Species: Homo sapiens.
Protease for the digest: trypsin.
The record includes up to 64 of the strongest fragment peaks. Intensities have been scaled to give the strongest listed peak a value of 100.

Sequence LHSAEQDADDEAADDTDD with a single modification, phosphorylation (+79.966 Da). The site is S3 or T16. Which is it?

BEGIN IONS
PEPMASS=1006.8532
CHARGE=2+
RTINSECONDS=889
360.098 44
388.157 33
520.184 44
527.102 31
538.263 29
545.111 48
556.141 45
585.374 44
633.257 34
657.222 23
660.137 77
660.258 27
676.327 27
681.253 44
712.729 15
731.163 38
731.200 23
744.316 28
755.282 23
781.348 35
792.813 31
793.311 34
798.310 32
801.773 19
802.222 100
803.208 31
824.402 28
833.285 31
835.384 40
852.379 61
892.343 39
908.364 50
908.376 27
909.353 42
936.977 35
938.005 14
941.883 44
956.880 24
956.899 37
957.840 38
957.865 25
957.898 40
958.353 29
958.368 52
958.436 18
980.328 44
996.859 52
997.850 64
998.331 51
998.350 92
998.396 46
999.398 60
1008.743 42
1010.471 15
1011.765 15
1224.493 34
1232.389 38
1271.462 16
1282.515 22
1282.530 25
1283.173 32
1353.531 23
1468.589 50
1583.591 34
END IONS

The position is T16, as in LHSAEQDADDEAADDT[+79.9663]DD. Ion(s) y5 at 660.137, y7 at 802.222 and b8 at 852.379: match for T16, no match for S3.

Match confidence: 99%
Identified fragments: 545.11: y4, 660.14: y5, 731.16: y6, 802.22: y7, 538.26: b5, 781.35: b7, 852.38: b8, 1282.52: b12, 1353.53: b13, 1468.59: b14, 1583.59: b15, 527.10: y4-H2O, 833.29: y8-H3PO4, 633.26: b12-NH3++, 957.87: precursor-H3PO4++, 997.85: precursor-H2O++, 998.33: precursor-NH3++, 958.37: precursor-H3PO4++ isotope, 998.35: precursor-H2O++ isotope